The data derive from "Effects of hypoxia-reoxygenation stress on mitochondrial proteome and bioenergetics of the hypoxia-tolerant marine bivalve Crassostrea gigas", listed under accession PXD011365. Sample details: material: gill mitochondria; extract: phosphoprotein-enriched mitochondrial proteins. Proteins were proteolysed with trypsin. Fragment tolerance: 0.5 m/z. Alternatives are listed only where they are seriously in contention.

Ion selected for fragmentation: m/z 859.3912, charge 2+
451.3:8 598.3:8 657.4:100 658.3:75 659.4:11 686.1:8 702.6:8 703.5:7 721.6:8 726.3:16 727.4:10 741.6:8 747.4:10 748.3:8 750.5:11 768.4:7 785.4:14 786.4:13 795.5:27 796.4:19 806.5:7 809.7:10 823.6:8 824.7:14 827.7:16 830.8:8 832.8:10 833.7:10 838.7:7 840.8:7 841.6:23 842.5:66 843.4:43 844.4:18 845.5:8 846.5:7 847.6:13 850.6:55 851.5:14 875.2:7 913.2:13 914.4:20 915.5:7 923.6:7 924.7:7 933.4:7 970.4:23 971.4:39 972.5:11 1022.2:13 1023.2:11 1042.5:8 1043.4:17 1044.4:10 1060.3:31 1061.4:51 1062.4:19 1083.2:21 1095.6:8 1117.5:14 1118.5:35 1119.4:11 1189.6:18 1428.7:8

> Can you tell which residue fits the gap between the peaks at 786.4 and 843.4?
Observed 57.0, residue mass 57.0, matched to glycine (G).

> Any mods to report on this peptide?
No modifications to list.

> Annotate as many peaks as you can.
mz,ion
658.3,y(6)
786.4,y(7) +Q
843.4,y(8) +G
971.4,y(10) +GA
1118.5,y(11) +F
1189.6,y(12) +A
750.5,y(14)^2+ +YF
747.4,b(6)
875.2,b(8) +GA
1060.3,b(10) +GQ
1428.7,b(14)
768.4,y(7)-H2O
1042.5,b(10)-H2O
1043.4,b(10)-NH3
914.4,y(9) or b(9)-H2O
850.6,prec-H2O^2+
659.4,y(6) iso1
844.4,y(8) iso1
972.5,y(10) iso1
1044.4,b(10)-NH3 iso1
1119.4,y(11) iso1

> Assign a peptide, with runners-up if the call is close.
MSYFAFGAGQPDGVDR (confidence 0.90)

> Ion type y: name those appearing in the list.
y6, y7, y8, y10, y11, y12 and y14.